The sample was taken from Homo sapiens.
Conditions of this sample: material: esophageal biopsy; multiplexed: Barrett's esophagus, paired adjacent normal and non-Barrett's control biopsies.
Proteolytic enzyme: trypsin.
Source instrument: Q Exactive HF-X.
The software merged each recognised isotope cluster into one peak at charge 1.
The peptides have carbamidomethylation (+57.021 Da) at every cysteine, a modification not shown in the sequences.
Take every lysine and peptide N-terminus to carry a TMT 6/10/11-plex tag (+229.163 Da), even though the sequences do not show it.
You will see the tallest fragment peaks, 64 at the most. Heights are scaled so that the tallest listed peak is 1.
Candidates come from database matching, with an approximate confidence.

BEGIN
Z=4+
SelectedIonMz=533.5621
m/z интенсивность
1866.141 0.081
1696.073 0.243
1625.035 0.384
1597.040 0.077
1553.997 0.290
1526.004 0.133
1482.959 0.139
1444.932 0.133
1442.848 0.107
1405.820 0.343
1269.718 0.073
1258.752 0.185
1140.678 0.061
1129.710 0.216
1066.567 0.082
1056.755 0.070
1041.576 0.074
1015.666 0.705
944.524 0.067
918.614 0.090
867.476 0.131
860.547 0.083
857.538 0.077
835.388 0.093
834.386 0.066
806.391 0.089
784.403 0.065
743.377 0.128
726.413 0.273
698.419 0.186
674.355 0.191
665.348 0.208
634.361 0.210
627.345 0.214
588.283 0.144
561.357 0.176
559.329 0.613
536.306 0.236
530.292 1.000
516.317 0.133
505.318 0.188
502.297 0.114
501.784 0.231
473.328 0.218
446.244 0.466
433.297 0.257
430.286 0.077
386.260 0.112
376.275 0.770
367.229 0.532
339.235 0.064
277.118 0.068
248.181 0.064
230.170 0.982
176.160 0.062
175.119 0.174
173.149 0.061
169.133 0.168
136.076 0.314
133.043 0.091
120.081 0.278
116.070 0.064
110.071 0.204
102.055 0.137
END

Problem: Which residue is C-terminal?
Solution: K, that is, lysine.

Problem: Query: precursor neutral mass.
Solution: 2130.219 Da, from (m/z − 1.00728) × 4.

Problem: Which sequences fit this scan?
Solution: HYPVFENPKQGK
ID confidence: 99%
Lower-ranked matches: none

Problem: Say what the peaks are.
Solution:
* 376.275 = y1
* 433.297 = y2
* 561.357 = y3
* 918.614 = y4
* 1015.666 = y5
* 1129.710 = y6
* 1258.752 = y7
* 1405.820 = y8
* 502.297 = y9+++
* 367.229 = b1
* 530.292 = b2
* 627.345 = b3
* 726.413 = b4
* 339.235 = a1
* 698.419 = a4
* 277.118 = internal-FE
* 102.055 = imm. E
* 110.071 = imm. H
* 120.081 = imm. F
* 136.076 = imm. Y
* 230.170 = tag ion

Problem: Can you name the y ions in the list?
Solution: y1, y2, y3, y4, y5, y6, y7, y8 and y9.